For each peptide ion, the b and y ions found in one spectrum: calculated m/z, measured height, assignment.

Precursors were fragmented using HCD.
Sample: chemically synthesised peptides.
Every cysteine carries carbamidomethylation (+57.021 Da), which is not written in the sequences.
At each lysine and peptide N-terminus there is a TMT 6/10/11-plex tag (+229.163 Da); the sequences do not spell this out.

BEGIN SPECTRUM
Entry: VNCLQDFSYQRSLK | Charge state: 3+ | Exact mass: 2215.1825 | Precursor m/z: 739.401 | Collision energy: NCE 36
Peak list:
329.239 [268] <b1>
366.750 [18] <y4^2>
376.276 [303] <y1>
430.779 [36] <y5^2>
443.282 [125] <b2>
489.360 [107] <y2>
512.311 [71] <y6^2>
555.827 [36] <y7^2>
576.392 [285] <y3>
603.312 [196] <b3>
629.361 [999] <y8^2>
686.875 [54] <y9^2>
716.396 [178] <b4>
750.904 [71] <y10^2>
807.446 [89] <y11^2>
820.906 [71] <b11^2>
844.455 [107] <b5>
860.552 [18] <y5>
864.422 [36] <b12^2>
887.461 [89] <y12^2>
920.964 [36] <b13^2>
944.483 [339] <y13^2>
959.482 [642] <b6>
1106.550 [71] <b7>
1110.647 [36] <y7>
1193.582 [89] <b8>
1257.715 [71] <y8>
1372.742 [36] <y9>
1484.704 [36] <b10>
1500.801 [36] <y10>
END SPECTRUM

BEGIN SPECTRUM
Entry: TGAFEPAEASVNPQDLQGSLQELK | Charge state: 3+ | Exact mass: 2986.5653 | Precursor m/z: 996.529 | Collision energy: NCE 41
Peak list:
331.218 [70] <b1>
376.276 [500] <y1>
388.239 [70] <b2>
459.276 [260] <b3>
489.360 [250] <y2>
606.345 [320] <b4>
618.402 [170] <y3>
735.387 [999] <b5>
746.461 [160] <y4>
832.440 [70] <b6>
859.545 [80] <y5>
903.477 [160] <b7>
946.577 [80] <y6>
1003.599 [220] <y7>
1032.520 [190] <b8>
1103.557 [100] <b9>
1131.657 [60] <y8>
1190.589 [110] <b10>
1244.741 [30] <y9>
1289.657 [40] <b11>
1359.768 [40] <y10>
1403.700 [50] <b12>
1584.879 [20] <y12>
END SPECTRUM

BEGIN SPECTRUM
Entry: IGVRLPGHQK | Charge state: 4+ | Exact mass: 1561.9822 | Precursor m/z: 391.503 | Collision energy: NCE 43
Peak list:
321.200 [80] <y3^2>
328.226 [999] <b4^2>
343.254 [230] <b1>
376.276 [959] <y1>
384.768 [130] <b5^2>
398.237 [30] <y5^2>
400.276 [410] <b2>
433.295 [150] <b6^2>
461.805 [629] <b7^2>
499.344 [200] <b3>
504.334 [380] <y2>
530.335 [50] <b8^2>
610.875 [20] <y9^2>
655.445 [30] <b4>
698.415 [20] <y4>
795.467 [20] <y5>
922.604 [30] <b7>
END SPECTRUM

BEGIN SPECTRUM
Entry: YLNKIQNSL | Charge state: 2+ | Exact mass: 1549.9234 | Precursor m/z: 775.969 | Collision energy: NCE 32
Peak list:
219.134 [40] <y2>
333.177 [30] <y3>
393.234 [360] <b1>
461.235 [30] <y4>
489.313 [360] <b4^2>
506.318 [200] <b2>
545.855 [569] <b5^2>
609.884 [999] <b6^2>
620.361 [100] <b3>
666.906 [969] <b7^2>
710.422 [699] <b8^2>
931.577 [70] <y6>
977.618 [90] <b4>
1045.620 [210] <y7>
1090.703 [130] <b5>
1158.704 [260] <y8>
1218.761 [40] <b6>
END SPECTRUM

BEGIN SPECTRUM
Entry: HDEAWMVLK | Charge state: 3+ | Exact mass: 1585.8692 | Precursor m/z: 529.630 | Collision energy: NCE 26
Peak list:
245.184 [30] <y2^2>
294.718 [30] <y3^2>
306.153 [50] <b3^2>
341.672 [130] <b4^2>
360.238 [20] <y4^2>
367.229 [10] <b1>
376.276 [519] <y1>
434.711 [719] <b5^2>
453.278 [10] <y5^2>
482.256 [30] <b2>
489.360 [999] <y2>
500.231 [490] <b6^2>
549.766 [100] <b7^2>
588.428 [619] <y3>
611.299 [60] <b3>
682.336 [490] <b4>
719.469 [260] <y4>
868.415 [430] <b5>
905.548 [20] <y5>
999.456 [230] <b6>
1098.524 [50] <b7>
END SPECTRUM

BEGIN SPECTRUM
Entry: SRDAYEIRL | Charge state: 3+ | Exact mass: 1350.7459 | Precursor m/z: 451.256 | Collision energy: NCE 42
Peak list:
132.102 [70] <y1>
237.155 [220] <b2^2>
288.203 [999] <y2>
294.669 [619] <b3^2>
317.202 [120] <b1>
330.187 [190] <b4^2>
401.287 [430] <y3>
411.719 [290] <b5^2>
473.303 [10] <b2>
476.240 [729] <b6^2>
518.283 [10] <y8^2>
530.330 [220] <y4>
532.782 [90] <b7^2>
588.330 [20] <b3>
659.367 [20] <b4>
693.393 [100] <y5>
764.430 [70] <y6>
822.431 [20] <b5>
879.457 [50] <y7>
951.473 [50] <b6>
END SPECTRUM

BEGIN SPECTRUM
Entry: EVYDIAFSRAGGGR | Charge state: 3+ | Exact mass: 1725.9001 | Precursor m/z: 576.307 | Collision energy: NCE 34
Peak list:
175.119 [90] <y1>
287.164 [10] <y6^2>
330.680 [20] <y7^2>
346.183 [60] <y4>
359.213 [100] <b1>
404.215 [20] <y8^2>
417.220 [130] <y5>
439.733 [20] <y9^2>
458.281 [100] <b2>
496.275 [999] <y10^2>
621.345 [60] <b3>
635.320 [50] <y12^2>
655.851 [40] <b9^2>
684.855 [70] <y13^2>
736.371 [689] <b4>
748.391 [10] <b12^2>
776.901 [50] <b13^2>
807.422 [10] <y8>
849.456 [80] <b5>
920.493 [90] <b6>
END SPECTRUM

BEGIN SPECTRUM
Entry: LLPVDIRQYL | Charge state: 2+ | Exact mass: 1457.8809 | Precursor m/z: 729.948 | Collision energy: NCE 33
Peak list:
132.102 [10] <y1>
295.165 [20] <y2>
343.254 [350] <b1>
456.338 [470] <b2>
518.839 [100] <b7^2>
579.325 [60] <y4>
582.869 [30] <b8^2>
652.460 [40] <b4>
664.400 [40] <b9^2>
692.409 [999] <y5>
767.486 [709] <b5>
807.436 [20] <y6>
880.570 [20] <b6>
1003.557 [200] <y8>
1116.641 [80] <y9>
END SPECTRUM

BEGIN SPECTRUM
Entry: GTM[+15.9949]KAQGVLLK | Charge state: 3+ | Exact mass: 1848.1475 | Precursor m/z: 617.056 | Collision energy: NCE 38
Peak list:
287.192 [154] <b1>
376.276 [999] <y1>
388.239 [77] <b2>
482.289 [154] <b5^2>
489.360 [615] <y2>
546.318 [154] <b6^2>
574.829 [154] <b7^2>
602.444 [596] <y3>
624.363 [250] <b8^2>
657.947 [211] <y8^2>
680.905 [250] <b9^2>
701.512 [154] <y4>
737.447 [173] <b10^2>
758.534 [538] <y5>
886.592 [173] <y6>
957.629 [211] <y7>
END SPECTRUM

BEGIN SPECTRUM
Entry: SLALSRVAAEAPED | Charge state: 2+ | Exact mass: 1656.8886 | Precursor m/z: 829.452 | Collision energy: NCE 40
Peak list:
134.045 [30] <y1>
263.087 [150] <y2>
317.202 [689] <b1>
360.140 [999] <y3>
430.286 [460] <b2>
431.177 [100] <y4>
478.808 [60] <b7^2>
501.323 [649] <b3>
514.327 [170] <b8^2>
549.845 [140] <b9^2>
614.367 [879] <b10^2>
649.885 [240] <b11^2>
698.411 [60] <b12^2>
701.440 [180] <b5>
762.933 [50] <b13^2>
857.541 [50] <b6>
1157.580 [80] <y11>
1227.726 [270] <b10>
1298.763 [60] <b11>
1341.701 [100] <y13>
END SPECTRUM